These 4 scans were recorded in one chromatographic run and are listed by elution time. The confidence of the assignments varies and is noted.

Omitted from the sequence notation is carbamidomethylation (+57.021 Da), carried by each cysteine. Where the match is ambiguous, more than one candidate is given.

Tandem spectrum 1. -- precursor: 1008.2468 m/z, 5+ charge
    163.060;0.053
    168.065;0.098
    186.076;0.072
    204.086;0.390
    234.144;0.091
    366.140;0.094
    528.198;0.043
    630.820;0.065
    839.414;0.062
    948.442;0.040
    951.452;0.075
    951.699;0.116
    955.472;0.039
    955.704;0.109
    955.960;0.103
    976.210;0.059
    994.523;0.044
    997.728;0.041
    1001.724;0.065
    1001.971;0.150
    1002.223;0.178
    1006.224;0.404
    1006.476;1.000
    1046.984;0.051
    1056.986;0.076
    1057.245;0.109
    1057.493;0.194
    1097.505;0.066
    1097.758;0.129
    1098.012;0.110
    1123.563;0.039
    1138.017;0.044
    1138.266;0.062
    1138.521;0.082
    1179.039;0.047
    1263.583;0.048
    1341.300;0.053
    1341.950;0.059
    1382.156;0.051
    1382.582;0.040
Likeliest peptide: no confident match

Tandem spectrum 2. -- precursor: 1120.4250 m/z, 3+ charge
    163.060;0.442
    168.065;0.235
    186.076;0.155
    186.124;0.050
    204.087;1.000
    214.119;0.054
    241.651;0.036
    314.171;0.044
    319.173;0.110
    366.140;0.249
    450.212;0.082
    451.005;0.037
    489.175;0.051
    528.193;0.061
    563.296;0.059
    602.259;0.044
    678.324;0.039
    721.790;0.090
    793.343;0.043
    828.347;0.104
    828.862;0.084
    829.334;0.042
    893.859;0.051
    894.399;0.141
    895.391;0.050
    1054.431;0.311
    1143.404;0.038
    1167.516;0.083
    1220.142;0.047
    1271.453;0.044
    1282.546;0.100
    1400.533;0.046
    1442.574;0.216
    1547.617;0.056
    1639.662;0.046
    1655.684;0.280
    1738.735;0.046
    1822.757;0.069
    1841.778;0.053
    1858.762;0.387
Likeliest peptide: N[Glycan:HexNAc2Hex8]VCDICTDDLMGSR via the M+1 peak
Confidence: probable
Other contenders: n/a
Bonds covered: 10 of 13 | From protein: 5,6-dihydroxyindole-2-carboxylic acid oxidase (TYRP1, P17643) | Location: 256-269
Identified fragments:
* 168.065 = ox HexNAc-2H2O
* 186.076 = ox HexNAc-H2O
* 186.124 = a2
* 204.087 = ox HexNAc
* 214.119 = b2
* 319.173 = y3
* 366.140 = ox HexHexNAc
* 450.212 = y4
* 489.175 = b4
* 528.193 = ox Hex2HexNAc
* 563.296 = y5
* 602.259 = b5
* 678.324 = y6
* 721.790 = y12++
* 793.343 = y7
* 828.347 = Y0++
* 894.399 = y8
* 1054.431 = y9
* 1167.516 = y10
* 1282.546 = y11
* 1442.574 = y12
* 1655.684 = Y0
* 1858.762 = Y1

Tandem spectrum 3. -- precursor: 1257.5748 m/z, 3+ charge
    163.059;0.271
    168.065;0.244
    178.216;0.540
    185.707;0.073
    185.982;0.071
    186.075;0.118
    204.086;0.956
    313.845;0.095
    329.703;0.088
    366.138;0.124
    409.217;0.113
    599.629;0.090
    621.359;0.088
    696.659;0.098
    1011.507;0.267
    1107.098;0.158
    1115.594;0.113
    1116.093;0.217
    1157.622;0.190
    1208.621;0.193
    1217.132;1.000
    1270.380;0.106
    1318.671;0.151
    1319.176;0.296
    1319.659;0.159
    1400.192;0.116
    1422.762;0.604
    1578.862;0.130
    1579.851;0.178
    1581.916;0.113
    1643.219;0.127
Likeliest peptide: unidentified

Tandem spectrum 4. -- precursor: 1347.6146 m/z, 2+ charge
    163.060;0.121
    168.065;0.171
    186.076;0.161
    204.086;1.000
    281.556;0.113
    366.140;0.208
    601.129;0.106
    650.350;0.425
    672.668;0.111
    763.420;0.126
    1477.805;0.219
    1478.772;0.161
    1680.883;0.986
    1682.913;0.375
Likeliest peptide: unassigned

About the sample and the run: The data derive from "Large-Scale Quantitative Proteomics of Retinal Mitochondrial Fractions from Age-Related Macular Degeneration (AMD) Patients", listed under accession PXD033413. Organism: Homo sapiens. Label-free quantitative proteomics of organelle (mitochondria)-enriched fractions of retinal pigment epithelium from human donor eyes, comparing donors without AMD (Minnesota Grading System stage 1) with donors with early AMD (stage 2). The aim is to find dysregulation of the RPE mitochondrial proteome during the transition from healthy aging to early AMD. Sample conditions: material: retinal pigment epithelium, organelle-enriched fraction; clinical group: no AMD (Minnesota Grading System stage 1). The enzyme used for digestion was trypsin. The instrument used was Orbitrap Fusion Lumos.